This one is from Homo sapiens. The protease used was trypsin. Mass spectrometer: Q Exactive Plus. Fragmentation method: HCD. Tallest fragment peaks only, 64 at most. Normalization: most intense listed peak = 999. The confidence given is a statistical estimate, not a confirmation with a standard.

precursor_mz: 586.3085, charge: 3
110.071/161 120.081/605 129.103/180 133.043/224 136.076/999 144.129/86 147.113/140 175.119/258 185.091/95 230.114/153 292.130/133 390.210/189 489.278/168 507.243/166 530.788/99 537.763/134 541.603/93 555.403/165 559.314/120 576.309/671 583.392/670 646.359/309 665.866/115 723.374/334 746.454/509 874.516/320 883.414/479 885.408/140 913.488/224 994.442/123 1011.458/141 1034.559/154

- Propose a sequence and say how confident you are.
  RVITLYQC(cam)FSVSQR
Confidence: confident, 99%

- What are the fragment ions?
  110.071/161[unknown] 120.081/605[b2-NH3 2+] 129.103/180[unknown] 133.043/224[immonium C(cam)] 136.076/999[immonium Y] 144.129/86[unknown] 147.113/140[unknown] 175.119/258[y1] 185.091/95[unknown] 230.114/153[unknown] 292.130/133[internal YQ] 390.210/189[y3] 489.278/168[y4] 507.243/166[unknown] 530.788/99[unknown] 537.763/134[unknown] 541.603/93[unknown] 555.403/165[unknown] 559.314/120[unknown] 576.309/671[y5] 583.392/670[b5] 646.359/309[unknown] 665.866/115[unknown] 723.374/334[y6] 746.454/509[b6] 874.516/320[b7] 883.414/479[y7] 885.408/140[unknown] 913.488/224[unknown] 994.442/123[y8-NH3] 1011.458/141[y8] 1034.559/154[b8]

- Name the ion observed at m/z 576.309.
  What appears at m/z 576.309 is y5, namely the last 5 residues (SVSQR), charge 1+.

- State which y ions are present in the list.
  y1, y3, y4, y5, y6, y7 and y8.